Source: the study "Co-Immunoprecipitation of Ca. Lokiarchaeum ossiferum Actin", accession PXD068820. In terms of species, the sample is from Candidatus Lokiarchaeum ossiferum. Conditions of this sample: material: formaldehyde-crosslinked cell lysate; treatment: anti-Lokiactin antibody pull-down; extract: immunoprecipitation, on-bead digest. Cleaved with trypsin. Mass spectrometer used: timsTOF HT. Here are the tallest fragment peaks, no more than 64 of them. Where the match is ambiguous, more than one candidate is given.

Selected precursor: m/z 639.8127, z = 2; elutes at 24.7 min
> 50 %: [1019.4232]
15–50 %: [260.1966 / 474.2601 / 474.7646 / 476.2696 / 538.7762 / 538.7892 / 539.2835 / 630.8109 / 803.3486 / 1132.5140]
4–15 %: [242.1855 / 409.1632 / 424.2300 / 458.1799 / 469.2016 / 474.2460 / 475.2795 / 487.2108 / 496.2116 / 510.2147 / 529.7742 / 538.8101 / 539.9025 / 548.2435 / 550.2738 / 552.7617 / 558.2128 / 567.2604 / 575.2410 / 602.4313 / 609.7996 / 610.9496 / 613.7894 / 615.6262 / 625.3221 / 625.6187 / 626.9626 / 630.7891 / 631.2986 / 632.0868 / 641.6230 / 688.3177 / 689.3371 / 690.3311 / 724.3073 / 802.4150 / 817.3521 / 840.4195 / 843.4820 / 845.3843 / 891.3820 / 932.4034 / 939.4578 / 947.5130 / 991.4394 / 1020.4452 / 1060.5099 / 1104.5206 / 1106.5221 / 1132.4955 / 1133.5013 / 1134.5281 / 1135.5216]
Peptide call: SDQ[Deamidated]SRLDSELK (99%)
Modifications: deamidation on Q3
Formula: C51H87N15O23
Calculated monoisotopic mass: 1277.6099 Da
Mass error: +0.7 ppm
Explained intensity: 52%
Backbone bonds with an ion: 6 of 10
Species: Homo sapiens
Measured neutral mass: 1277.611 Da
Stretches of unproven order: S1-Q3, S4-R5, S8-E9
Peak labels:
m/z 260.1966: y2
m/z 476.2696: y4
m/z 947.5130: y8
m/z 474.2601: y8^2
m/z 575.2410: b5
m/z 688.3177: b6
m/z 803.3486: b7
m/z 1019.4232: b9
m/z 510.2147: b9^2
m/z 1132.5140: b10
m/z 242.1855: y2-18
m/z 529.7742: y9-18^2
m/z 558.2128: b5-17
m/z 1104.5206: a10
m/z 630.8109: prec-18^2
m/z 631.2986: prec-17^2
m/z 474.7646: y8^2+i